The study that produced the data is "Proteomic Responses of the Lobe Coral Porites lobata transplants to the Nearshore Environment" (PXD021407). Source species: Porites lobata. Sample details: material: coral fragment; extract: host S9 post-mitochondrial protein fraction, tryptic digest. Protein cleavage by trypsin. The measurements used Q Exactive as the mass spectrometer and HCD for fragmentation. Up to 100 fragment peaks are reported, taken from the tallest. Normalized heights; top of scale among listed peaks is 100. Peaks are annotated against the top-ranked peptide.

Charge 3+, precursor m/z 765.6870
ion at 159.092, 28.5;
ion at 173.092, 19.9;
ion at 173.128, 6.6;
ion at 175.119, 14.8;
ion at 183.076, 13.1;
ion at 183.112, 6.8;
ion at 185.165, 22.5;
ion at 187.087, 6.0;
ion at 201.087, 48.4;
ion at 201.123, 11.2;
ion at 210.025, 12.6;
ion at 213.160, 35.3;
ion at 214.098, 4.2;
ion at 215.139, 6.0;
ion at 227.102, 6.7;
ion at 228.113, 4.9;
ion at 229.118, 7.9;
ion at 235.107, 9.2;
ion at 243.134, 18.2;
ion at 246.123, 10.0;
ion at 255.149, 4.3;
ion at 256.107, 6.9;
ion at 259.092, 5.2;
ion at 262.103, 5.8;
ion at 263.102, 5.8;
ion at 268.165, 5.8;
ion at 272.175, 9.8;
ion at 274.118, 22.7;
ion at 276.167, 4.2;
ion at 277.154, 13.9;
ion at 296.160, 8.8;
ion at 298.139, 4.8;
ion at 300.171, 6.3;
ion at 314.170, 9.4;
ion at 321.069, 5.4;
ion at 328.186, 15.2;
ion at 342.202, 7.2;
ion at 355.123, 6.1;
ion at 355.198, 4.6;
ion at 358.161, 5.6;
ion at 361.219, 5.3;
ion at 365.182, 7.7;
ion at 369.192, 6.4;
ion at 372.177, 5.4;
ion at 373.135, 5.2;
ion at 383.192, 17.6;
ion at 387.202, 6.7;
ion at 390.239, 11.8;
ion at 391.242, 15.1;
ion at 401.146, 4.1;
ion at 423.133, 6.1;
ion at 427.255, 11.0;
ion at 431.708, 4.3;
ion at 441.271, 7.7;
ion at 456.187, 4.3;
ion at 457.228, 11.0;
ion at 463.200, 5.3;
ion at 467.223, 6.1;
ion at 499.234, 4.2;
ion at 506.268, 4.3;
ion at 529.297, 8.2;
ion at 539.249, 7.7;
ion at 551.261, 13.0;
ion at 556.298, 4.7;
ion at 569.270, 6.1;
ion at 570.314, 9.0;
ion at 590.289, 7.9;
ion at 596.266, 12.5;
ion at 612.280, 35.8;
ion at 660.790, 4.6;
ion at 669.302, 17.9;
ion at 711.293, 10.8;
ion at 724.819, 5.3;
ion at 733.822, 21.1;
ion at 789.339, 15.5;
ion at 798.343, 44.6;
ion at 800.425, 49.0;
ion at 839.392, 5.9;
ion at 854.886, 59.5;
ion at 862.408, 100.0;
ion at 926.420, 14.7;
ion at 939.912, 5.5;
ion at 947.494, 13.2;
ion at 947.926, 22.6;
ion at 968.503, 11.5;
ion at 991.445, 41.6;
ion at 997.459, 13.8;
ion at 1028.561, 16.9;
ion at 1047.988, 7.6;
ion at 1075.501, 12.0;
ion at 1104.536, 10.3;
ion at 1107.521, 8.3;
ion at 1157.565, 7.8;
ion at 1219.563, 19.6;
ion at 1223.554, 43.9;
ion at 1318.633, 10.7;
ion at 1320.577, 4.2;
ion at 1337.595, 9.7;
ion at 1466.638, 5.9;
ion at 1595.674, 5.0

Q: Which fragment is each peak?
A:
175.12 → y1
467.22 → y3
596.27 → y4
711.29 → y5
839.39 → y6
926.42 → y7
997.46 → y8
499.23 → y8++
1223.55 → y10
612.28 → y10++
1337.60 → y11
669.30 → y11++
1466.64 → y12
733.82 → y12++
1595.67 → y13
798.34 → y13++
854.89 → y14++
947.93 → y15++
991.45 → y16++
1047.99 → y17++
201.09 → b2
314.17 → b3
1320.58 → y11-NH3
660.79 → y11-NH3++
724.82 → y12-H2O++
789.34 → y13-H2O++
183.08 → b2-H2O
296.16 → b3-H2O
383.19 → b4-H2O
569.27 → b5-H2O
173.09 → a2
173.13 → int. LS-CO
183.11 → int. LS-H2O
201.12 → int. LS
215.14 → int. LE-CO
227.10 → int. PE
243.13 → int. LE
246.12 → int. SW-CO
256.11 → int. SW-H2O
259.09 → int. EE
272.18 → int. WL-CO
274.12 → int. SW
298.14 → int. PEA
300.17 → int. WL
355.12 → int. EEN-H2O
369.19 → int. LSW-H2O
372.18 → int. LEE
373.14 → int. EEN
387.20 → int. LSW
159.09 → Imm-W

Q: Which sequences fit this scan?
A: EALSWLEENPEASKDEYER
Match probability: 99%
Alternatives: none close

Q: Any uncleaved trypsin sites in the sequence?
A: 1, after K14.

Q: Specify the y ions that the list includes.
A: y1, y3, y4, y5, y6, y7, y8, y10, y11, y12, y13, y14, y15, y16 and y17.

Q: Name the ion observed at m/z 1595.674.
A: At m/z 1595.674: y13, corresponding to the last 13 residues (EENPEASKDEYER), charge 1+.

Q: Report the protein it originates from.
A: Heat shock protein 70 (PLOB_00027169, A0ABN8NR40), residues 576 to 594.